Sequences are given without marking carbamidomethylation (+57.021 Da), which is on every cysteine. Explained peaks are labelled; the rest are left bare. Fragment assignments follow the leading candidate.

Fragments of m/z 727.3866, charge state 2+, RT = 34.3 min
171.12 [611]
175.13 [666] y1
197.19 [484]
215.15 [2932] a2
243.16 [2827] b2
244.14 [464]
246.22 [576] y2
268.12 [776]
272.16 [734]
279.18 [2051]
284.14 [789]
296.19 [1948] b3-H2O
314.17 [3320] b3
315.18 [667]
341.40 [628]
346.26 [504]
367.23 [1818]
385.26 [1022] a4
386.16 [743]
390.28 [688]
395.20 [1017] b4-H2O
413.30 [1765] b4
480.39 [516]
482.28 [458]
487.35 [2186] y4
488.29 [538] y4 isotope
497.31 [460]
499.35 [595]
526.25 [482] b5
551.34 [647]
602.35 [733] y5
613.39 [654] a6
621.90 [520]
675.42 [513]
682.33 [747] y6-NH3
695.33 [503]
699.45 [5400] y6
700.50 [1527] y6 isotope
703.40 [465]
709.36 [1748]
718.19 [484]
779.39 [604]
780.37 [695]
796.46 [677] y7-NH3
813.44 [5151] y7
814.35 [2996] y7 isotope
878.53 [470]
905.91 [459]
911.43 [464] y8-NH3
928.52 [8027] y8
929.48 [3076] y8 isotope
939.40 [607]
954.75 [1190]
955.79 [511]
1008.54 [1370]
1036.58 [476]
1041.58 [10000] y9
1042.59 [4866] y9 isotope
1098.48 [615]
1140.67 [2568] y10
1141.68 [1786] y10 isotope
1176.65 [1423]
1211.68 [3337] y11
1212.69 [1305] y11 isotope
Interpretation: ELAVLDNPDQLAR, probability 99%
Precursor error: +1.0 ppm; Measured neutral mass: 1452.759 Da; Residues the ladder does not order: E1-L2, Q10-L11

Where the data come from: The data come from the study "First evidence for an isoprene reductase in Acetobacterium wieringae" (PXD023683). The sample: organism: enrichment culture (Acetobacterium wieringae and Comamonas sp.); material: cells; medium: H2/bicarbonate minimal medium; treatment: isoprene; time: 10 days. Protein cleavage by trypsin. The instrument in this experiment was Orbitrap Fusion Lumos; ions were fragmented by HCD. Expect fragment mass errors of up to 0.5 m/z.